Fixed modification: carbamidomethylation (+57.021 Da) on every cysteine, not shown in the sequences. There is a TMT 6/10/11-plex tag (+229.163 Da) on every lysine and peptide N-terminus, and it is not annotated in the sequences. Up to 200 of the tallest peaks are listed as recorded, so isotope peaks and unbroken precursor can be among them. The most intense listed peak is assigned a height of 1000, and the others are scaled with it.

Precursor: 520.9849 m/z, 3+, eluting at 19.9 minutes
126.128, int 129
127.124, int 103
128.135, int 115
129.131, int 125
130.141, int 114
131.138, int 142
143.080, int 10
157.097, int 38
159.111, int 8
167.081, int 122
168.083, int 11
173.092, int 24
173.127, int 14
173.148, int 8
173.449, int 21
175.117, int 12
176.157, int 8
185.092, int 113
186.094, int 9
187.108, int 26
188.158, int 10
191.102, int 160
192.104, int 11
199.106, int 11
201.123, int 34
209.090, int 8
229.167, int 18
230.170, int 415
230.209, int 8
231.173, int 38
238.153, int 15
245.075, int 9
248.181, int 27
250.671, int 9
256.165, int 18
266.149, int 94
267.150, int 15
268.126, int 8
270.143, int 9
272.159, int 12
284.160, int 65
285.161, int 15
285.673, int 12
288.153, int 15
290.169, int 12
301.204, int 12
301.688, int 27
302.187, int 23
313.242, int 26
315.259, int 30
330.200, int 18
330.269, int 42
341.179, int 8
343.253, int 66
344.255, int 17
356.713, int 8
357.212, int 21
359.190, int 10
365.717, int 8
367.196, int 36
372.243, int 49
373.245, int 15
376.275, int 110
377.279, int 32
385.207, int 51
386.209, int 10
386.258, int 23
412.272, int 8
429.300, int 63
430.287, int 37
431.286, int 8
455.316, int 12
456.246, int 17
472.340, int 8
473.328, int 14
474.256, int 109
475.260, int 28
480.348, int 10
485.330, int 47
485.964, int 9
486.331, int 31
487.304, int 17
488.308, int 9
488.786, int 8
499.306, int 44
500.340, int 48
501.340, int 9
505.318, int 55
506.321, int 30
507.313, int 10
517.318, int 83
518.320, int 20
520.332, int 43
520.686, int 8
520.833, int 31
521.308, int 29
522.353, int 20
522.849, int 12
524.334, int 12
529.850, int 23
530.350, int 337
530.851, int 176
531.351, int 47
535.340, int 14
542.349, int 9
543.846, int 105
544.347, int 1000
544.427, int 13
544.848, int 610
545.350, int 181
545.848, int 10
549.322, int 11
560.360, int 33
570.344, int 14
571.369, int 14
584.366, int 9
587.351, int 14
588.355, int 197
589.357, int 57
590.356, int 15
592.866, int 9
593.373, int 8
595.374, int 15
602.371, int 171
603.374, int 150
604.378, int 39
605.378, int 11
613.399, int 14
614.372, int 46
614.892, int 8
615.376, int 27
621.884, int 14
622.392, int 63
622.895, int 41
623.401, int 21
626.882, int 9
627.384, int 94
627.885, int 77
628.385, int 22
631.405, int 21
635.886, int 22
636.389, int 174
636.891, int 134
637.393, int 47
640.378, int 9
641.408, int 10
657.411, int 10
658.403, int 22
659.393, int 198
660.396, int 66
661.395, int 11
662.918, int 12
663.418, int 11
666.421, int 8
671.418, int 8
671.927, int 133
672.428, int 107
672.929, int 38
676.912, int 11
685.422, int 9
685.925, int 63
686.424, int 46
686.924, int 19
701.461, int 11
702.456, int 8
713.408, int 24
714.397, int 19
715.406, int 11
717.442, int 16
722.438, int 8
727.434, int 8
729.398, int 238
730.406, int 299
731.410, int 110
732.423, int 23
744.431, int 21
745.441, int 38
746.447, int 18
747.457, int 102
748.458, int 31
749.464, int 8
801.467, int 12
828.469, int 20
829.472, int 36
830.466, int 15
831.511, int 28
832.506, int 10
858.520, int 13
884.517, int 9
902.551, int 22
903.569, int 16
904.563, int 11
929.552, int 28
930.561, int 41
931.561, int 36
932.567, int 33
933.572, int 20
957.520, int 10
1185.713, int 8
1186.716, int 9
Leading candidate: LSSAAAKPSVTA
Confidence: 99%
Modifications: only the fixed ones
Formula: C63[13C]8H123N15[15N]2O21
Monoisotopic mass: 1559.9289 Da
Bond coverage: 9 of 11
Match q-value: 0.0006
Residues the ladder does not order: P8-S9, T11-A12
Fragment assignments:
- tag reporter, 126.128
- tag reporter, 127.124
- tag reporter, 128.135
- tag reporter, 129.131
- tag reporter, 130.141
- tag reporter, 131.138
- y2-H2O, 173.092
- y2, 191.102
- y2+i, 192.104
- cleaved tag, 230.170
- cleaved tag+i, 231.173
- int PSV-H2O, 266.149
- int PSV-H2O+i, 267.150
- int SVT-H2O, 270.143
- y3-H2O, 272.159
- int PSV, 284.160
- int PSV+i, 285.161
- int SVT, 288.153
- y3, 290.169
- a1, 315.259
- b1, 343.253
- b1+i, 344.255
- y4-H2O, 359.190
- int PSVT, 385.207
- int PSVT+i, 386.209
- b2-H2O, 412.272
- b2, 430.287
- y5-H2O, 456.246
- y5, 474.256
- y5+i, 475.260
- b3-H2O, 499.306
- int AAK, 500.340
- int AAK+i, 501.340
- b3, 517.318
- b3+i, 518.320
- b7-H2O^2, 535.340
- int KPS, 542.349
- b7^2, 544.347
- b7^2+i, 544.848
- b7^2+2i, 545.350
- b7^2+3i, 545.848
- a4, 560.360
- b4-H2O, 570.344
- b4, 588.355
- b4+i, 589.357
- b4+2i, 590.356
- b9-H2O^2, 627.384
- b9-H2O^2+i, 627.885
- b9-H2O^2+2i, 628.385
- b9^2, 636.389
- b9^2+i, 636.891
- b9^2+2i, 637.393
- b5, 659.393
- b5+i, 660.396
- b5+2i, 661.395
- b10-H2O^2, 676.912
- b10^2, 685.925
- b10^2+i, 686.424
- b10^2+2i, 686.924
- y6, 831.511
- y7, 902.551
Probably co-isolated: AAIEDVQPEK, 3+, precursor 519.97. Ions: b2 372.243, y1 376.275, b3 485.330, y2 505.318, y3 602.371, b4 614.372, b5 729.398, b6 828.469

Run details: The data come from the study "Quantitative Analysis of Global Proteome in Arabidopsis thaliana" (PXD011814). The sample material stems from Arabidopsis thaliana. The sample: material: seedling. The proteins underwent trypsin digestion. Precursors were fragmented using HCD; instrument: Q Exactive.